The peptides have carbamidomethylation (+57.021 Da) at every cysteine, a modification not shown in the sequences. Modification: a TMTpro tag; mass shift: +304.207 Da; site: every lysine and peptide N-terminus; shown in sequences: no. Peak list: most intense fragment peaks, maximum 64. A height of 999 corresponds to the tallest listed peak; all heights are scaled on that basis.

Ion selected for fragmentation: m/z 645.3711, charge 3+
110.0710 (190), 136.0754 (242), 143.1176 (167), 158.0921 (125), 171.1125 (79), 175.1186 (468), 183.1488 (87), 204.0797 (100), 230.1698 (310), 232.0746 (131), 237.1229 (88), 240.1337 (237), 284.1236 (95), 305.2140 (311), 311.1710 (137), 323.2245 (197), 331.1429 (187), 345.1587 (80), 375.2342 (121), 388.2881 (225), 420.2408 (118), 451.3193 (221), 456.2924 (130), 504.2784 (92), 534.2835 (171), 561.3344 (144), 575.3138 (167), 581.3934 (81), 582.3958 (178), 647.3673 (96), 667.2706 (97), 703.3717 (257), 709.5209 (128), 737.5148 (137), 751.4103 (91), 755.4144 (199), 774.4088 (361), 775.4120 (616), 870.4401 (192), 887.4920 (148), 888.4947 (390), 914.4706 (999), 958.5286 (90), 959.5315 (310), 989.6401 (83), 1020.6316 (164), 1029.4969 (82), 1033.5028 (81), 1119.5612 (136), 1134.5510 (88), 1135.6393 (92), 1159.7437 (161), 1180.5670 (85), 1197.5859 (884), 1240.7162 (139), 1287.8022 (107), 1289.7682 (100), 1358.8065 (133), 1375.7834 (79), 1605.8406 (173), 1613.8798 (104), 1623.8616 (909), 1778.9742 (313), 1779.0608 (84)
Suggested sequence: KPADYGYVSLGR [confident]
Chemical formula: C76[13C]14H142N18[15N]4O24; Backbone bonds with an ion: 6 of 11; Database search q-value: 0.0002; Stretches of unproven order: P2-A3, Y7-G11
Annotation: {"136.0754": "imm Y", "158.0921": "y(1)-NH3", "175.1186": "y(1)", "284.1236": "internal PAD", "305.2140": "tag ion", "667.2706": "internal PADYGY", "709.5209": "a(1)", "737.5148": "b(1)", "751.4103": "y(7)", "914.4706": "y(8)", "1020.6316": "b(4)", "1029.4969": "y(9)", "1180.5670": "y(11)-NH3", "1197.5859": "y(11)", "1240.7162": "b(6)"}

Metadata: Sample from Mus musculus. Experimental condition: material: chondrocytes; extract: total protein (unenriched); fraction: 01. Proteins were digested with trypsin. The mass spectrometer was Orbitrap Fusion Lumos.